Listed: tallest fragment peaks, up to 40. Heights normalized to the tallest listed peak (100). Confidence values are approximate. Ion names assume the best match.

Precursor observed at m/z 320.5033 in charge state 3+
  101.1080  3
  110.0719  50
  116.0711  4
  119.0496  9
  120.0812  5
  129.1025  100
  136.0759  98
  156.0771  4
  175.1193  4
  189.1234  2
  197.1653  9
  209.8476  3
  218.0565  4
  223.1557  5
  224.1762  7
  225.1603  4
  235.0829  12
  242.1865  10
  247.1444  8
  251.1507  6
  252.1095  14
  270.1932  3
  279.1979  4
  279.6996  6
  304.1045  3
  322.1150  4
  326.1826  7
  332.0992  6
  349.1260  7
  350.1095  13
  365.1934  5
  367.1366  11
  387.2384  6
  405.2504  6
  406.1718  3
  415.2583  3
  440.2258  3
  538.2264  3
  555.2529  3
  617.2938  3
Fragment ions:
mz,ion
189.1234,y2
326.1826,y3
440.2258,y4
555.2529,y5
242.1865,b2
405.2504,b3
538.2264,y5-NH3
224.1762,b2-H2O
225.1603,b2-NH3
387.2384,b3-H2O
617.2938,b5-NH3
101.1080,a1
223.1557,internal-HL-CO
251.1507,internal-HL
252.1095,internal-NH
365.1934,internal-NHL
367.1366,internal-DNH
110.0719,H immonium
136.0759,Y immonium
Possible sequences:
1. KLYDNHLG: very strong
Elemental formula: C43H66N12O13
Monoisotopic mass: 958.4872 Da
Precursor mass error: +0.9 ppm
Bond coverage: 5 of 7
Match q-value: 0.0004
Measured neutral mass: 958.488 Da
Order taken from the database: K1-L2, L7-G8

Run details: Source species: Macrostomum lignano. Sample details: strain: DV1; material: tail tissue; extract: deglycosylated. For digestion, Lys-N was used. Recorded with HCD fragmentation (instrument: Q Exactive).